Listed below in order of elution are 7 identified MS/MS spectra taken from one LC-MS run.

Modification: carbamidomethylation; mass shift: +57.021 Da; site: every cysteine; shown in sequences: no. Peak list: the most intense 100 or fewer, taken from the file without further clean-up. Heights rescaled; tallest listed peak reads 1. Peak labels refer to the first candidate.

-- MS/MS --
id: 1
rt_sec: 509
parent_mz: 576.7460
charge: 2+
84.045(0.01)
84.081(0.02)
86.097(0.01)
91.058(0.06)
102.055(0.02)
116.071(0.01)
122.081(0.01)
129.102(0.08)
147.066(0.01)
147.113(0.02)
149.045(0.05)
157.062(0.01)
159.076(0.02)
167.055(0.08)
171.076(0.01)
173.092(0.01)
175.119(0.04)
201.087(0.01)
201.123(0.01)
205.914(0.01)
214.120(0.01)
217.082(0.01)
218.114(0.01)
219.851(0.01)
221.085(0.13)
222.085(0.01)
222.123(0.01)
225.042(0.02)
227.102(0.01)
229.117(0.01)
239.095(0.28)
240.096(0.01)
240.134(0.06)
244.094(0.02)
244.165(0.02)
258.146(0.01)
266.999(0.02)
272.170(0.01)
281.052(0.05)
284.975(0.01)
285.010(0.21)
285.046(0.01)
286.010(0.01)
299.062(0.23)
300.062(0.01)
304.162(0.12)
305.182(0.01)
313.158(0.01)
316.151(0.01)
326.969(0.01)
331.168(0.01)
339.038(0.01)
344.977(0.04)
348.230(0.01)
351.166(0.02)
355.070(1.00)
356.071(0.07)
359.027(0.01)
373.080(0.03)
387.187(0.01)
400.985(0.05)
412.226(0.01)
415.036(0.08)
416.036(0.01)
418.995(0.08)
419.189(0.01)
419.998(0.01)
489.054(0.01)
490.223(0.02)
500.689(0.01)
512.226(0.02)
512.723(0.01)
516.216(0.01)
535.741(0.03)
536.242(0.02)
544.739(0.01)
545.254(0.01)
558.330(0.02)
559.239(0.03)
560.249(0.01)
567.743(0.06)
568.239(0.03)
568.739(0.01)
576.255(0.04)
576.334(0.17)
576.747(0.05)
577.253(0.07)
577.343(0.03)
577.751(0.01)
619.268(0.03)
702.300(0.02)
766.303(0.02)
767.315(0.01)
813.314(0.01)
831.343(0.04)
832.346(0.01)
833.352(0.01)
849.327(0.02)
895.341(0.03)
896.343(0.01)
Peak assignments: imm E-H2O at 84.05, imm K-NH3 at 84.08, a1 at 102.06, y1 at 175.12, b2-H2O at 240.13, b2 at 258.15, y2 at 304.16, b3 at 387.19, y3 at 419.19, y4 at 490.22, y8^2 at 512.23, y8^2+i at 512.72, b4-H2O at 516.22, parent-H2O^2 at 567.74, parent-H2O^2+i at 568.24, parent-H2O^2+2i at 568.74, parent^2 at 576.75, parent^2+i at 577.25, parent^2+2i at 577.75, y5 at 619.27, y6 at 766.30, y7-CH4SO at 831.34, y7-CH4SO+i at 832.35, y7-CH4SO+2i at 833.35, b7 at 849.33, y7 at 895.34, y7+i at 896.34
Assignment: EKEM[Oxidation]EADER
Assignment confidence: 0.90
Mods: oxidation on M4
Cleavages seen: 8 of 8
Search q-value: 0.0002
Protein's organism: Homo sapiens

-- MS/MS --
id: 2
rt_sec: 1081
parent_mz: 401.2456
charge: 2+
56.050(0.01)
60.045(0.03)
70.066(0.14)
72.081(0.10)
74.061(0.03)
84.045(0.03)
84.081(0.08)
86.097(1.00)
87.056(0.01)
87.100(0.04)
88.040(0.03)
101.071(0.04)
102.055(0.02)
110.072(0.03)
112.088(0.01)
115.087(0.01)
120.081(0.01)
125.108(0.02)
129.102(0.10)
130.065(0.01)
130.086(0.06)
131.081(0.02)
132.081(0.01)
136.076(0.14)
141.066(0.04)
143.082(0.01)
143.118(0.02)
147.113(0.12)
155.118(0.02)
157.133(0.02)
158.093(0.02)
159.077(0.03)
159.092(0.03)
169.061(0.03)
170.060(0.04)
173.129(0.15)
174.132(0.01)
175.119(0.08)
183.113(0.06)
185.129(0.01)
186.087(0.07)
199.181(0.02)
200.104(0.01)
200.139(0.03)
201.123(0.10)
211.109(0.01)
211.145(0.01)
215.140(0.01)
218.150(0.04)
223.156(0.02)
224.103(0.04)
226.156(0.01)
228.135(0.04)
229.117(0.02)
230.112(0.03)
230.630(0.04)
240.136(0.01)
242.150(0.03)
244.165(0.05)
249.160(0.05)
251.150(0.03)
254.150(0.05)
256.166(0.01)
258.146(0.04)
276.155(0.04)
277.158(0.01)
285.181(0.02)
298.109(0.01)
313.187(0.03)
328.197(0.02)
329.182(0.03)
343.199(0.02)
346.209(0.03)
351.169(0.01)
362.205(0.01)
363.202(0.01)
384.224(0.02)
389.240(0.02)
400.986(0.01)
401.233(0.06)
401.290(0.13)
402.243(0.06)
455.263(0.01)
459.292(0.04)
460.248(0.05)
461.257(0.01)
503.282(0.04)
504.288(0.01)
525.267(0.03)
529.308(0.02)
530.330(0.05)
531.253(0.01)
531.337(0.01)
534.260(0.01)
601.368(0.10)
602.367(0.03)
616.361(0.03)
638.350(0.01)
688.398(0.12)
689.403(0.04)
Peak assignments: imm S at 60.05, imm Q-NH3 at 84.05, imm K-NH3 at 84.08, imm L/I at 86.10, imm L/I+i at 87.10, imm Q at 101.07, internal-AA-CO at 115.09, y1-H2O at 129.10, y1-NH3 at 130.09, internal-SA-CO at 131.08, internal-SA-H2O at 141.07, internal-AA at 143.08, y1 at 147.11, internal-AL-CO at 157.13, internal-SA at 159.08, a2 at 173.13, a2+i at 174.13, b2-H2O at 183.11, internal-AL at 185.13, internal-QA at 200.10, y2-H2O at 200.14, b2 at 201.12, y2 at 218.15, internal-SAA at 230.11, internal-LQ at 242.15, a3 at 244.17, b3-H2O at 254.15, internal-AAL at 256.17, internal-ALQ at 313.19, y3-H2O at 328.20, y3-NH3 at 329.18, b4 at 343.20, y3 at 346.21, internal-AALQ at 384.22, y4 at 459.29, y5 at 530.33, y5+i at 531.34, y6 at 601.37, y6+i at 602.37, b7-NH3 at 638.35, y7 at 688.40, y7+i at 689.40
Assignment: LSAALQAK
Assignment confidence: 0.99
Mods: none
Cleavages seen: 7 of 7
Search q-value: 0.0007
Protein's organism: Homo sapiens

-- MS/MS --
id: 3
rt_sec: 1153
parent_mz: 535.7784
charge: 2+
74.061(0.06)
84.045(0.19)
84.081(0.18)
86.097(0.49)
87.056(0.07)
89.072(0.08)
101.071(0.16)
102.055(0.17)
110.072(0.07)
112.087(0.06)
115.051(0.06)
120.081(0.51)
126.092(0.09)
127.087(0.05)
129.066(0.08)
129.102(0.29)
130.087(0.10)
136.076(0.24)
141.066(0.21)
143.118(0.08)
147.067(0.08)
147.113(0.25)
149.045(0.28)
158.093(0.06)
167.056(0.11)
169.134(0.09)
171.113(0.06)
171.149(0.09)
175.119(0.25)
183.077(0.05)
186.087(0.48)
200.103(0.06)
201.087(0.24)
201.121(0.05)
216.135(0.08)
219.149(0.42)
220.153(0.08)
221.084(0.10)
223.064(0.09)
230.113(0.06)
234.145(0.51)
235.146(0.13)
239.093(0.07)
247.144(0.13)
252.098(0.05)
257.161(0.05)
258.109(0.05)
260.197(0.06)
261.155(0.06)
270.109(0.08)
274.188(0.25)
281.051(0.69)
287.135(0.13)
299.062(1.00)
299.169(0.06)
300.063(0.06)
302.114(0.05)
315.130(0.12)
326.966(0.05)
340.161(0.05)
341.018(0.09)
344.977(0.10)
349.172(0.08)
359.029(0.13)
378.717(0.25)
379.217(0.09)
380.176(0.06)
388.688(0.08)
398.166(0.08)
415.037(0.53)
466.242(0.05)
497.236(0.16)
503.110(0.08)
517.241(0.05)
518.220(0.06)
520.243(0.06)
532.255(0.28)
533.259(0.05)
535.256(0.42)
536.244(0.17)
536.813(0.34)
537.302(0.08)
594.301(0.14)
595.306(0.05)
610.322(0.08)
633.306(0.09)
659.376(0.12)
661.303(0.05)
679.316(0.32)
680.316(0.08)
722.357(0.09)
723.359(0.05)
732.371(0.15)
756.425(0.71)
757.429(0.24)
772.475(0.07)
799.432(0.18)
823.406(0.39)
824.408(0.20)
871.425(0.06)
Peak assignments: imm E-H2O at 84.05, imm K-NH3 at 84.08, imm L/I at 86.10, a2 at 87.06, imm Q at 101.07, imm E at 102.06, b2 at 115.05, y1-H2O at 129.10, y1-NH3 at 130.09, y1 at 147.11, a3 at 158.09, b3 at 186.09, y2 at 260.20, a4 at 287.14, b4 at 315.13, y7^2 at 378.72, y7^2+i at 379.22, y6 at 659.38, y7 at 756.43, y7+i at 757.43
Assignment: GGAEPGDQVIK
Assignment confidence: 0.98
Mods: none
Cleavages seen: 6 of 10
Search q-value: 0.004
Protein's organism: Homo sapiens

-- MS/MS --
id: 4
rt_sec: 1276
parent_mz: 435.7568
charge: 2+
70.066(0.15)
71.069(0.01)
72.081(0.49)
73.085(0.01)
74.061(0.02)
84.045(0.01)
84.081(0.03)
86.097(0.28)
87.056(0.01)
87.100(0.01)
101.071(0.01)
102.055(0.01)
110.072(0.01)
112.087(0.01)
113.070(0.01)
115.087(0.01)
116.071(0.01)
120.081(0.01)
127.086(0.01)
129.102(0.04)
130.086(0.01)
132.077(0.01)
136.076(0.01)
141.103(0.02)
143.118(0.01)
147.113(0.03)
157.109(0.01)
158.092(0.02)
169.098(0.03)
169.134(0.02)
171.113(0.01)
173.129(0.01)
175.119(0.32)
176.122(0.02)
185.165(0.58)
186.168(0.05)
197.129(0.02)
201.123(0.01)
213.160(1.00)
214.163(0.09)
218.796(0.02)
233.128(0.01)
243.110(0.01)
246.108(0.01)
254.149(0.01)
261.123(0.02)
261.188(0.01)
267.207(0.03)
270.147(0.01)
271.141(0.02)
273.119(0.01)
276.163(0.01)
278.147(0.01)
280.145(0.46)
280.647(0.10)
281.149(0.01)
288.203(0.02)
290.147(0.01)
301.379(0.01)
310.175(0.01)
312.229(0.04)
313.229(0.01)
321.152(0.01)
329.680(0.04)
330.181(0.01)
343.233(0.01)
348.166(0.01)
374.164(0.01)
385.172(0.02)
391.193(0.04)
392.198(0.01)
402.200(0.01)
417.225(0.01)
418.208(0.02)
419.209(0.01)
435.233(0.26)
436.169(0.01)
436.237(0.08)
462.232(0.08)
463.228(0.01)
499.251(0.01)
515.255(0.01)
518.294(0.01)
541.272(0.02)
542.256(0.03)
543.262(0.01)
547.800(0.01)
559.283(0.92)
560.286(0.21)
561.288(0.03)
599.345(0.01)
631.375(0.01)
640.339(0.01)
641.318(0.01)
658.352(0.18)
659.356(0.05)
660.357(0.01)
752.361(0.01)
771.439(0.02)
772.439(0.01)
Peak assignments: imm P at 70.07, imm P+i at 71.07, imm V at 72.08, imm V+i at 73.09, imm T at 74.06, imm L/I at 86.10, imm L/I+i at 87.10, imm R-NH3 at 112.09, internal-PA-CO at 141.10, y1-H2O at 157.11, y1-NH3 at 158.09, internal-PA at 169.10, internal-VP-CO at 169.13, y1 at 175.12, y1+i at 176.12, a2 at 185.17, a2+i at 186.17, internal-VP at 197.13, b2 at 213.16, b2+i at 214.16, internal-PAT at 270.15, y5-H2O^2 at 271.14, y2-NH3 at 273.12, y5^2 at 280.15, y5^2+i at 280.65, y5^2+2i at 281.15, y2 at 290.15, b3 at 312.23, b3+i at 313.23, y6^2 at 329.68, y6^2+i at 330.18, y3-NH3 at 374.16, internal-PATD at 385.17, y3 at 391.19, y3+i at 392.20, y4 at 462.23, y5-H2O at 541.27, y5-NH3 at 542.26, y5-NH3+i at 543.26, y5 at 559.28, y5+i at 560.29, y5+2i at 561.29, y6-H2O at 640.34, y6 at 658.35, y6+i at 659.36, y6+2i at 660.36, y7 at 771.44, y7+i at 772.44
Assignment: VLVPATDR
Assignment confidence: 0.99
Mods: none
Cleavages seen: 7 of 7
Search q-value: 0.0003
Protein's organism: Homo sapiens

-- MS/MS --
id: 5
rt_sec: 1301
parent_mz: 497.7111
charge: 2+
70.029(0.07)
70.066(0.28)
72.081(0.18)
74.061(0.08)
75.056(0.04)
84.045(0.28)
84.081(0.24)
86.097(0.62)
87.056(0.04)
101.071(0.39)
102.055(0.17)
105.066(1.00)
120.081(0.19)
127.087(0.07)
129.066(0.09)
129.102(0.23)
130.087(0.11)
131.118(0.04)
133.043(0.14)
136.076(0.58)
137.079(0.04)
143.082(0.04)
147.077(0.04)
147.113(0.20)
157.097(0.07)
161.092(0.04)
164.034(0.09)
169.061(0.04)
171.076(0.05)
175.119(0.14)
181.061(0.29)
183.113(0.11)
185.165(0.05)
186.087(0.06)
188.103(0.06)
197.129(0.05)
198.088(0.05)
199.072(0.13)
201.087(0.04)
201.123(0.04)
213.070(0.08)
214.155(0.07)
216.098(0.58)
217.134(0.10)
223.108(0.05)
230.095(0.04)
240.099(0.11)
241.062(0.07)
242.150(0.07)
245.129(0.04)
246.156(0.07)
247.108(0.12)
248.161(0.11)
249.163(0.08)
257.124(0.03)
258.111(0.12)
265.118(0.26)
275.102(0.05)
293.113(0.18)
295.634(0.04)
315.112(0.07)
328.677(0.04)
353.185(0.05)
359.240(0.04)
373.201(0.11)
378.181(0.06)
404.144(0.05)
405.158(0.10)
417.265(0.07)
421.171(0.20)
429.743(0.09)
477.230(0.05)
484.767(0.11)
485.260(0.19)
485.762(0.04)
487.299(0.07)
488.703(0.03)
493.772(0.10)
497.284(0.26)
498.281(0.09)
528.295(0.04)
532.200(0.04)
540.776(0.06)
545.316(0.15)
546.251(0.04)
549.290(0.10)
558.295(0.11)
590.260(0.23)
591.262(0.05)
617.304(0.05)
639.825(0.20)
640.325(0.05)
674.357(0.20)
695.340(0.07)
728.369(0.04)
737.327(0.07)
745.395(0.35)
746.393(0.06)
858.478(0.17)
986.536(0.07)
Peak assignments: imm P at 70.07, imm K-NH3 at 84.08, imm F at 120.08, y1-H2O at 129.10, y1-NH3 at 130.09, a1 at 133.04, y1 at 147.11, y2-NH3 at 201.12, a2 at 230.10, y4^2 at 247.11, y5^2 at 295.63, y3 at 378.18, b3 at 405.16, parent-H2O^2 at 488.70, y5 at 590.26, y5+i at 591.26, y6 at 737.33
Assignment: CPFPDCAK
Assignment confidence: 0.90
Mods: only the fixed ones
Cleavages seen: 5 of 7
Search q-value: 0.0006
Protein's organism: Homo sapiens
Further peaks fit a co-eluting peptide: SQYEQLAEQNRK/3 at m/z 498.58, with b2 at 216.10, y4 at 545.32, y5 at 674.36, y6 at 745.40, y7 at 858.48, y8 at 986.54

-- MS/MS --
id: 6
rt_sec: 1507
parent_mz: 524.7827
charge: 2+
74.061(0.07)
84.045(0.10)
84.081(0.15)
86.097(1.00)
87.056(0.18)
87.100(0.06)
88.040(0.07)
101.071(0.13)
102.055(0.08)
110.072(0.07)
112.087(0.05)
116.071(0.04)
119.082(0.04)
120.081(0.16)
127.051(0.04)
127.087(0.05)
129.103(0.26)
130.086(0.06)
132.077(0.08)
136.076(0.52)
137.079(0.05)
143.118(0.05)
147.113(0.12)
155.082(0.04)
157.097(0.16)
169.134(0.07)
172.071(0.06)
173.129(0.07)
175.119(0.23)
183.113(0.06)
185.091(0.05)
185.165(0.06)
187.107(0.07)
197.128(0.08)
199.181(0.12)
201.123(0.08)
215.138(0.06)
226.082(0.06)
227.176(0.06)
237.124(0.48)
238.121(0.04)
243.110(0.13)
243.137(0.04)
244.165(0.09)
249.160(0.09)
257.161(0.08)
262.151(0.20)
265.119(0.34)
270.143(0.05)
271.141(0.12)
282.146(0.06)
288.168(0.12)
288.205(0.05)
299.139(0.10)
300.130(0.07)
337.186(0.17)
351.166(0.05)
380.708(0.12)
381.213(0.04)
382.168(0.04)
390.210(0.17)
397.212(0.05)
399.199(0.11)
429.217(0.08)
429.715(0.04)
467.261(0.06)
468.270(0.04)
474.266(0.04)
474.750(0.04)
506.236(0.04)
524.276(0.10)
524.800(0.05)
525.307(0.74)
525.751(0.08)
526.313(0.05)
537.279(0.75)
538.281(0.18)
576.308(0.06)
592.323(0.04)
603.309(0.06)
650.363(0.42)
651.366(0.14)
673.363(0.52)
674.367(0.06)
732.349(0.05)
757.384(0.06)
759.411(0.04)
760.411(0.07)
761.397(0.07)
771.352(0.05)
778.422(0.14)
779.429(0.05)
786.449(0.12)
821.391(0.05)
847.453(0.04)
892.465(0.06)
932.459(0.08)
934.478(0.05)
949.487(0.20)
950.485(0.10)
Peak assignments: imm Q-NH3 at 84.05, imm L/I at 86.10, imm N at 87.06, imm L/I+i at 87.10, imm Q at 101.07, imm R-NH3 at 112.09, imm F at 120.08, a2 at 129.10, b2 at 157.10, y1 at 175.12, y2 at 262.15, b3 at 271.14, internal-GNQ at 300.13, y6-H2O^2 at 380.71, y6-H2O^2+i at 381.21, b4-NH3 at 382.17, y3 at 390.21, b4 at 399.20, y4 at 537.28, y4+i at 538.28, y5 at 650.36, y5+i at 651.37, y6-H2O at 760.41, y6-NH3 at 761.40, y6 at 778.42, y6+i at 779.43, y7 at 892.47, y8-NH3 at 932.46, y8 at 949.49, y8+i at 950.49
Assignment: VGNQIFQSR
Assignment confidence: 0.99
Mods: none
Cleavages seen: 8 of 8
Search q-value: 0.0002
Protein's organism: Homo sapiens

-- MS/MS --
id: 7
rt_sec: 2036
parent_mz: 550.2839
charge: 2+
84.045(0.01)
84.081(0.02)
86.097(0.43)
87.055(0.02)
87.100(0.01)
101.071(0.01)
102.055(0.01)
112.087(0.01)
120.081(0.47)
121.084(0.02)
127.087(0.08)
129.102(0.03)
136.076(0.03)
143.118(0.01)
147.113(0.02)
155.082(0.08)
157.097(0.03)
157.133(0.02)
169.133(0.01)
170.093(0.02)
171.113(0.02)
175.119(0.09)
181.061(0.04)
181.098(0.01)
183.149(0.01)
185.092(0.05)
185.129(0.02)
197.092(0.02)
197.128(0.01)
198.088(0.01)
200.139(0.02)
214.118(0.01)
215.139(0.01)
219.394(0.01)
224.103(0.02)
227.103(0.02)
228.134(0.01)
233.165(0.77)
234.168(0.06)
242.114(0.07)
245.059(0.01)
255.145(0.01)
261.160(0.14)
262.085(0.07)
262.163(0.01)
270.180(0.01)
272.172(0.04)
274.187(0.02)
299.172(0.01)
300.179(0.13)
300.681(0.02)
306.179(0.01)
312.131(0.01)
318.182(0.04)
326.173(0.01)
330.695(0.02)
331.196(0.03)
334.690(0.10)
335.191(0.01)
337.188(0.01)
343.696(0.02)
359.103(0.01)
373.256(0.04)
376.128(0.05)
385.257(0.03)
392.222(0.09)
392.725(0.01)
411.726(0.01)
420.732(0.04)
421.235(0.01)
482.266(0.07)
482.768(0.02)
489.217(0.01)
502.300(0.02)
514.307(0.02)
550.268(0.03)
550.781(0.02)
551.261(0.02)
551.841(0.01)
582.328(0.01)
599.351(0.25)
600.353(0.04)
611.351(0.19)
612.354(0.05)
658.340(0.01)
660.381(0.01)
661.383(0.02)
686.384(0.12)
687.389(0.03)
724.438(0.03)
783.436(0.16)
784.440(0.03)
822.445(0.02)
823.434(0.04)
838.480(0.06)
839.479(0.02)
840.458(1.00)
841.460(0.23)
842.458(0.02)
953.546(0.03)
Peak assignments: imm E-H2O at 84.05, imm L/I at 86.10, a1 at 87.06, imm L/I+i at 87.10, imm E at 102.06, imm R-NH3 at 112.09, y1 at 175.12, b2-CH4SO at 198.09, b2-NH3 at 245.06, y2-NH3 at 255.15, b2 at 262.09, y2 at 272.17, y5^2 at 306.18, b3-CH4SO at 312.13, b3-NH3 at 359.10, b3 at 376.13, y3 at 385.26, b4 at 489.22, y5 at 611.35, y5+i at 612.35, y6 at 724.44, y7 at 838.48, y7+i at 839.48
Assignment: NM[Oxidation]NLPEIPR
Assignment confidence: 0.99
Mods: oxidation on M2
Cleavages seen: 6 of 8
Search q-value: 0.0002
Protein's organism: Homo sapiens
Further peaks fit a co-eluting peptide: FIGPSPEVVR/2 at m/z 550.81, with b2 at 261.16, y2 at 274.19, b3 at 318.18, y3 at 373.26, y4 at 502.30, y5 at 599.35, y6 at 686.38, y7 at 783.44, y8 at 840.46, y9 at 953.55

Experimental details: Species sampled: Homo sapiens. Sample conditions: treatment: bait: biotinylated LINC00955 RNA probe. Digestion: trypsin. MS instrument: Q Exactive HF | fragmentation: HCD.